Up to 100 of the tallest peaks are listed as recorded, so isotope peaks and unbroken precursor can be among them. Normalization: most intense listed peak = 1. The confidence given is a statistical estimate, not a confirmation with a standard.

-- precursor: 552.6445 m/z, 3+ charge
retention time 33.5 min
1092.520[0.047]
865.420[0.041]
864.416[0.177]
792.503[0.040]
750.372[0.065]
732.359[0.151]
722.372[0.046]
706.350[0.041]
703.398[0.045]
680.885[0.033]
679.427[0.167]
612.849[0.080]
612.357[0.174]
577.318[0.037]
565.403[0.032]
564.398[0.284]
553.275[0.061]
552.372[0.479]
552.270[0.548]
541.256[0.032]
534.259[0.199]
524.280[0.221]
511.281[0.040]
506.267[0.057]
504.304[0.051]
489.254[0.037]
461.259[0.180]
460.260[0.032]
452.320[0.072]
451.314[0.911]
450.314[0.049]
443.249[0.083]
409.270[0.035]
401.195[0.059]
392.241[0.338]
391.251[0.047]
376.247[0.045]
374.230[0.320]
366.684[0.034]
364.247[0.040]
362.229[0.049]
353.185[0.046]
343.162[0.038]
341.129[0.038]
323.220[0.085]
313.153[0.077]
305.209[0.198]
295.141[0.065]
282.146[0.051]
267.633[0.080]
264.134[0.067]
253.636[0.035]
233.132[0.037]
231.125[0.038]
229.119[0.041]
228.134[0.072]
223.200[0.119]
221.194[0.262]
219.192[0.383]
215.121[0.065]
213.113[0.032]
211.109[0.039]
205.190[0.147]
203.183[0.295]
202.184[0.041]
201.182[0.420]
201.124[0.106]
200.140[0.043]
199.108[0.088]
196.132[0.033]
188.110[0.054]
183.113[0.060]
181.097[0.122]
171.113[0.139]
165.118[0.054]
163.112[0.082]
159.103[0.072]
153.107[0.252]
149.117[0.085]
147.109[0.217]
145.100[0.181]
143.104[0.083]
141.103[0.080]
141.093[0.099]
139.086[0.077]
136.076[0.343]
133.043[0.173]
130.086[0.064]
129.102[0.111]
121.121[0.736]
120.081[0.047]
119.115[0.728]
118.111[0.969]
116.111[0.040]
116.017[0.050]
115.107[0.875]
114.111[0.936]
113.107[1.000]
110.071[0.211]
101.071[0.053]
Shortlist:
1. (itraq8)-SC(cam)PTNLDIK(itraq8) - 0.99
Modifications: an iTRAQ 8-plex tag on the N-terminus, carbamidomethylation on C2 and an iTRAQ 8-plex tag on K9 | Elemental formula: C57[13C]14H122N18[15N]2O22S | Theoretical neutral mass: 1654.9174 Da | Error: -3.4 ppm | Bond coverage: 7 of 8 | Observed mass: 1654.912 Da
Fragment assignments: tag reporter = 113.107, tag reporter = 114.111, tag reporter = 115.107, tag reporter = 116.111, tag reporter = 118.111, tag reporter = 119.115, tag reporter = 121.121, imm C(cam) = 133.043, tag ion = 305.209, a1 = 364.247, b1 = 392.241, y1 = 451.314, y1+i = 452.320, y6^2 = 504.304, a2 = 524.280, b2-18 = 534.259, int(PTNLD) = 541.256, y2 = 564.398, y2+i = 565.403, y3 = 679.427, a4 = 722.372, b4-18 = 732.359, b4 = 750.372, y4 = 792.503, b5 = 864.416, b5+i = 865.420, b7 = 1092.520

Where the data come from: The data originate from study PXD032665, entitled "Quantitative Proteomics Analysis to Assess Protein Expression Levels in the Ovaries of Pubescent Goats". This sample is of Capra hircus origin. Sample conditions: strain: Anhui white goat; material: ovary; itraq mix: prepubertal and pubertal ovaries. Digestion: trypsin. Source instrument: Q Exactive HF.